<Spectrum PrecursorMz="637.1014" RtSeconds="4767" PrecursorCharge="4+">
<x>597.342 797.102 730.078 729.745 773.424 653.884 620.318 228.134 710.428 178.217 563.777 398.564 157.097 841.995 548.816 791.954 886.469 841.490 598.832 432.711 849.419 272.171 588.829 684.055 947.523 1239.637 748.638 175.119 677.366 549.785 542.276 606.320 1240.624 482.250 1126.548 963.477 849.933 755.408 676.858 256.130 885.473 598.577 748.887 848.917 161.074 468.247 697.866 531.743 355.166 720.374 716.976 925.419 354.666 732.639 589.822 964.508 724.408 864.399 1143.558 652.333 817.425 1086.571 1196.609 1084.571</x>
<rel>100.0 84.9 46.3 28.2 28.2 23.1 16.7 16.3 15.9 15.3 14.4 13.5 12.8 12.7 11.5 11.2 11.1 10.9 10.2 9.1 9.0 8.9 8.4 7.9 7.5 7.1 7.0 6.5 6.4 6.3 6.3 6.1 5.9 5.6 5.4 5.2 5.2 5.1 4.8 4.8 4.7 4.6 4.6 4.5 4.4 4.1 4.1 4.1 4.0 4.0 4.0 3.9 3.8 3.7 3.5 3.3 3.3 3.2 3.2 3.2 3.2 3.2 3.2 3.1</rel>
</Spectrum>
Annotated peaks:
  175.119 y1 +R
  548.816 y9^2
  597.342 y10^2 +P
  398.564 y10^3
  653.884 y11^2 +L
  710.428 y12^2 +L
  791.954 y13^2 +Y
  841.490 y14^2 +V
  947.523 y16^2 +PD
  684.055 y17^3 +R
  729.745 y18^3 +H
  773.424 y19^3 +M
  797.102 y20^3 +A
  157.097 b2 +GV
  228.134 b3 +A
  652.333 b6 +MHR
  432.711 b8^2 +PD
  963.477 b9 +V
  482.250 b9^2
  1126.548 b10 +Y
  563.777 b10^2
  1239.637 b11 +L
  620.318 b11^2
  676.858 b12^2 +L
  755.408 y6-17
  588.829 y10-17^2
  677.366 b12^2 iso1
  730.078 y18^3 iso1
  841.995 y14^2 iso1
Sequence: GVAMHRPDVYLLPPAREQLNLR
P(correct): 0.99
Error: +0.7 ppm | Matched intensity: 74% | Stretches of unproven order: G1-V2, P7-D8, P14-L21

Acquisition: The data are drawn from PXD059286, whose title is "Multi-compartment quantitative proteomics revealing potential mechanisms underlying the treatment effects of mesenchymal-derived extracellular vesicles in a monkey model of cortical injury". The sample was prepared from Macaca mulatta. High Select depletion of abundant plasma proteins, detergent-cocktail extraction, precipitation and on-pellet trypsin digestion (SEPOD); nano-LC on 65 cm CSH C18 column, 180 min gradient, Orbitrap Fusion Lumos DDA, 240k MS1, HCD MS2 in Orbitrap. Conditions of this sample: material: depleted plasma; health: cortical injury of primary motor cortex; time: 14 days after injury (before second infusion). The peptides come from proteins digested with trypsin. The measurements used Orbitrap Fusion Lumos as the mass spectrometer and HCD for fragmentation.